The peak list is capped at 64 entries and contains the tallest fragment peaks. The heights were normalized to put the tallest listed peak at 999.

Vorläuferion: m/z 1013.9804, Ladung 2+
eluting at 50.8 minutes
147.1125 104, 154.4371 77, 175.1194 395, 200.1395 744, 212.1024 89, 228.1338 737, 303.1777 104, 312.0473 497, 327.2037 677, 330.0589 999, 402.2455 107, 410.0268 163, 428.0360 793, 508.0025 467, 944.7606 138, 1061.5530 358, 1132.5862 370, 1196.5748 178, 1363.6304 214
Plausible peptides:
  NIVLC[Carbamidomethyl]C[Carbamidomethyl]AAGM[Oxidation]STSMLVQR (65%)
  NIVLC[Carbamidomethyl]C[Carbamidomethyl]AAGMSTSM[Oxidation]LVQR (25%)
Neutral mass: 2025.946 Da
Annotated peaks (top candidate):
147.1125 104 <unassigned>, 154.4371 77 <unassigned>, 175.1194 395 <y1>, 200.1395 744 <a2>, 212.1024 89 <unassigned>, 228.1338 737 <b2>, 303.1777 104 <y2>, 312.0473 497 <unassigned>, 327.2037 677 <b3>, 330.0589 999 <unassigned>, 402.2455 107 <y3>, 410.0268 163 <unassigned>, 428.0360 793 <unassigned>, 508.0025 467 <unassigned>, 944.7606 138 <unassigned>, 1061.5530 358 <unassigned>, 1132.5862 370 <unassigned>, 1196.5748 178 <y11>, 1363.6304 214 <unassigned>

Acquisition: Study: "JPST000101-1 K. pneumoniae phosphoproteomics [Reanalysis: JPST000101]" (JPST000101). The biological source of the sample is Klebsiella pneumoniae. Sample details: extract: phosphopeptide enrichment. The protein sample was treated with trypsin for digestion. Mass spectrometer used: TripleTOF 5600.